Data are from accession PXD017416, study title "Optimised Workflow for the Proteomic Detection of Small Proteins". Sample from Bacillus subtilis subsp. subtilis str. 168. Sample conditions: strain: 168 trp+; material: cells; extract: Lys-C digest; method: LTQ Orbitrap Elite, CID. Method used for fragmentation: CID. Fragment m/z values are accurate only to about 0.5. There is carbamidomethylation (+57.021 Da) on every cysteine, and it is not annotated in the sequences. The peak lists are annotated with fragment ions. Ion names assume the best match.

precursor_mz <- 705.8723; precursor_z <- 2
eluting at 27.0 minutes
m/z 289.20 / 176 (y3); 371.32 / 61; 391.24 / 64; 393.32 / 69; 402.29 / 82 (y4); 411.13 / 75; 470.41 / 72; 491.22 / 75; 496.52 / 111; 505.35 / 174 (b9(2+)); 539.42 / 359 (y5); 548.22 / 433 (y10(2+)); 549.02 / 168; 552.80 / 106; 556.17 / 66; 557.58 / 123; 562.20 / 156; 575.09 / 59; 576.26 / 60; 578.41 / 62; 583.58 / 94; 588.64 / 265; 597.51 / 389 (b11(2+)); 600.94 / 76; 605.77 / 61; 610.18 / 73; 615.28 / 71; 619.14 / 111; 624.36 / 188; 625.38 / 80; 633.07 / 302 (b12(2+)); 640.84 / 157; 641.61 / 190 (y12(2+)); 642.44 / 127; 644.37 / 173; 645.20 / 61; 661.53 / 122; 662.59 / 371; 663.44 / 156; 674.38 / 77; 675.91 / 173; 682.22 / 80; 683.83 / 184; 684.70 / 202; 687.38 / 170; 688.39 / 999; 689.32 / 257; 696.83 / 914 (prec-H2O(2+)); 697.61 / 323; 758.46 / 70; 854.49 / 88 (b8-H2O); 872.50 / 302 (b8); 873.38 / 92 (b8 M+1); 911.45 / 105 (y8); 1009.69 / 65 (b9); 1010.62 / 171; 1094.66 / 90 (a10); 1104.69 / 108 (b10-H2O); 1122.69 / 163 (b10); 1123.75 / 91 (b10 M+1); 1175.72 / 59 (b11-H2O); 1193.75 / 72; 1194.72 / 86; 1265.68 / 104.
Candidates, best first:
#1 EADALTRDHIAAK (99%)
Mods: none
Molecular formula: C59H99N19O21
Monoisotopic mass: 1409.7263 Da
Precursor error: +2.7 ppm
Explained intensity: 39%
Bonds covered: 8 of 12
Protein: Uncharacterized peptidase YqhT (yqhT, P54518)
Location: 263-275
Residues whose order the peaks leave open: A2-D3, A4-L5, T6-D8